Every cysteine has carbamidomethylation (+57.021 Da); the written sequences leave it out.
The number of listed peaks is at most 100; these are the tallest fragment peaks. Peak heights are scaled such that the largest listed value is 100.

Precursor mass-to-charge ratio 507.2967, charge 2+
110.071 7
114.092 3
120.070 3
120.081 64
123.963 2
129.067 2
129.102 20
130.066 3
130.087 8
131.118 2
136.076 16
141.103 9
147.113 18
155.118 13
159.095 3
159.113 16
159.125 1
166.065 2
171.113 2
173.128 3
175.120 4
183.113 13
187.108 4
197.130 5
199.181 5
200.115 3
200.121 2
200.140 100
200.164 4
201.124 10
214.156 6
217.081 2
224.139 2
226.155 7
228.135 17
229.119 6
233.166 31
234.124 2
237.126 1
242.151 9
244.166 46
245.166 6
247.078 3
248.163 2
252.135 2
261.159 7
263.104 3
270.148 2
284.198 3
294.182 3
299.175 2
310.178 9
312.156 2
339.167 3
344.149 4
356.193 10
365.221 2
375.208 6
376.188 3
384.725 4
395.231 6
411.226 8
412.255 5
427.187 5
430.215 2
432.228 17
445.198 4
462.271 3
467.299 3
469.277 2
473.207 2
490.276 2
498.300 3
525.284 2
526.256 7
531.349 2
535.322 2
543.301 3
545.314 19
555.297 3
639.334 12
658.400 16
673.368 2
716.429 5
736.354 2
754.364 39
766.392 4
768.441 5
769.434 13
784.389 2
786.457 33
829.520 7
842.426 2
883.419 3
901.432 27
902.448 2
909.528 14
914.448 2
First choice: NIQIIGMPK
ID confidence: high
Molecular formula: C45H80N12O12S
Theoretical neutral mass: 1012.5739 Da
Intensity explained: 41%
Bonds covered: 7 of 8
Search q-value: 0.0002
Neutral mass: 1012.579 Da
Residues whose order the peaks leave open: N1-I2
Fragment annotation: 129.102 = y1-H2O, 130.087 = y1-NH3, 147.113 = y1, 200.140 = a2, 226.155 = y2-H2O, 228.135 = b2, 244.166 = y2, 284.198 = internal IIG, 339.167 = b3-NH3, 356.193 = b3, 375.208 = y3, 412.255 = internal QIIG, 432.228 = y4, 469.277 = b4, 545.314 = y5, 658.400 = y6, 769.434 = y7-NH3, 786.457 = y7
Another precursor seems to contribute: LFDLDTYK, charge 2, m/z 507.76; its peaks: 261.159 = b2, 310.178 = y2, 376.188 = b3, 411.226 = y3, 526.256 = y4, 639.334 = y5, 754.364 = y6, 901.432 = y7

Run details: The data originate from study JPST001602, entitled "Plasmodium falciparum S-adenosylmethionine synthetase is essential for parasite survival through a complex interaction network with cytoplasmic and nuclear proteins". The sample: organism: Plasmodium falciparum; strain: NF54; extract: streptavidin pull-down of biotinylated proteins; method: nanoLC-MS/MS Orbitrap Exploris 480 DDA positive mode. The protease here was trypsin. Peptide fragmentation: HCD.